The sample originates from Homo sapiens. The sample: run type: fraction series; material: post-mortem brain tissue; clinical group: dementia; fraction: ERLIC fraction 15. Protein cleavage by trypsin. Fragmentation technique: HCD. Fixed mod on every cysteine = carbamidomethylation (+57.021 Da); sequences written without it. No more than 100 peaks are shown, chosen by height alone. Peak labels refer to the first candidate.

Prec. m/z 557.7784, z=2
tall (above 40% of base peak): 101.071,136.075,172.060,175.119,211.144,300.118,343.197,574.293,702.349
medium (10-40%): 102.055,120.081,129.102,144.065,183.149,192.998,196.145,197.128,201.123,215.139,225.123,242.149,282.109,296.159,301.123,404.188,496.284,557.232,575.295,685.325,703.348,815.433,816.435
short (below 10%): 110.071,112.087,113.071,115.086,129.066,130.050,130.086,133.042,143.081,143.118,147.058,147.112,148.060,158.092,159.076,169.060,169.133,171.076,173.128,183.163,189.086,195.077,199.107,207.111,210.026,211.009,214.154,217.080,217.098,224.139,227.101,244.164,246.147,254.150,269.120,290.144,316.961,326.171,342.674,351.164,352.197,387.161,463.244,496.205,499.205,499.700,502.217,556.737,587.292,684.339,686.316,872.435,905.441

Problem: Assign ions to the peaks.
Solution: Imm-Q = 101.071; b1 = 172.060; y5 = 574.293; b2 = 300.118; y1 = 175.119; y6 = 702.349; Imm-E = 102.055; y7 = 815.433; y6-17 = 685.325; y3 = 404.188; a1 = 144.065; y5 M+1 = 575.295; y6 M+1 = 703.348; int. QL = 242.149; b2 M+1 = 301.123; y7 M+1 = 816.435; b2-18 = 282.109; y8-18^2 = 463.244; y6-18 = 684.339; y3-17 = 387.161; y6-18^2 = 342.674; y1-17 = 158.092; int. QL-28 = 214.154; y2 = 290.144; Imm-R-17 = 112.087

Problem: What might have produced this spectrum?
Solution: (ac)-EQLQGLNDR, near certain, 99%

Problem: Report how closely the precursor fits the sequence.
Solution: theoretical_mz=557.7780; error=+0.7 ppm.

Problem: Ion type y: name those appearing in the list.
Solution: y1, y2, y3, y5, y6 and y7.